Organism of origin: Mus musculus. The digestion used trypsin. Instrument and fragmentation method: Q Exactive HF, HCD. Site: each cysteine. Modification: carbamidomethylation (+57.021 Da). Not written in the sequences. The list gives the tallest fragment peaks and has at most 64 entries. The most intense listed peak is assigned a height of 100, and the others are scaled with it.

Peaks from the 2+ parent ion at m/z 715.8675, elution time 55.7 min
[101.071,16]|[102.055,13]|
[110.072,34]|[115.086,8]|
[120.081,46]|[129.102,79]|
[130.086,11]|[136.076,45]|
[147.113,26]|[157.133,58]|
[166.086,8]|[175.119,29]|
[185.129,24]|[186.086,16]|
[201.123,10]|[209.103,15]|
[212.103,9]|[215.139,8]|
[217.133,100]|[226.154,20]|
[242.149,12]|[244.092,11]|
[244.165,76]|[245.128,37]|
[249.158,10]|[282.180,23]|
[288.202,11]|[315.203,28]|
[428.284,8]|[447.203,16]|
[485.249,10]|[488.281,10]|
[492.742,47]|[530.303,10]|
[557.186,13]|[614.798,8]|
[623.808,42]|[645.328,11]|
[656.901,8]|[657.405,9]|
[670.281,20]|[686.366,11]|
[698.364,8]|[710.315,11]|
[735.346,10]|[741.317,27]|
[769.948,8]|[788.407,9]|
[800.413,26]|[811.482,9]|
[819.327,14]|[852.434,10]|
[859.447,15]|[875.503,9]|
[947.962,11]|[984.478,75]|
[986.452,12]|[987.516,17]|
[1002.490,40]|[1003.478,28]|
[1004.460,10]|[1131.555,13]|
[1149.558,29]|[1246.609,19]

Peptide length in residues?
12 residues long.

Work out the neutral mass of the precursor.
The expression (m/z − 1.00728) × 2 evaluates to 1429.720 Da.

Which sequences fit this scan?
1) ALPFW(ox)NEEIAPK, 90%

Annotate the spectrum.
internal PF-CO (217.133) | y1-H2O (129.102) | y2 (244.165) | y8-H2O (984.478) | a2 (157.133) | y8-H2O^2 (492.742) | F immonium (120.081) | y10^2 (623.808) | y8 (1002.490) | internal PF (245.128) | y9 (1149.558) | y3 (315.203) | y1 (147.113) | y7 (800.413) | b2 (185.129) | b3 (282.180) | y2-H2O (226.154) | y10 (1246.609) | internal PFW(ox) (447.203) | internal PFW(ox)NEE (819.327) | E immonium (102.055) | y9-H2O (1131.555) | y1-NH3 (130.086) | internal NE (244.092) | y6 (686.366) | y4 (428.284) | y10-H2O^2 (614.798)

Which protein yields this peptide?
Phosphoglycerate mutase 2 (Pgam2, O70250), residues 163 to 174.

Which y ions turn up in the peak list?
y1, y2, y3, y4, y6, y7, y8, y9 and y10.

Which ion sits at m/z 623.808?
m/z 623.808: y10^2, the last 10 residues (PFWNEEIAPK), charge 2+.

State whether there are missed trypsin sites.
Zero missed sites.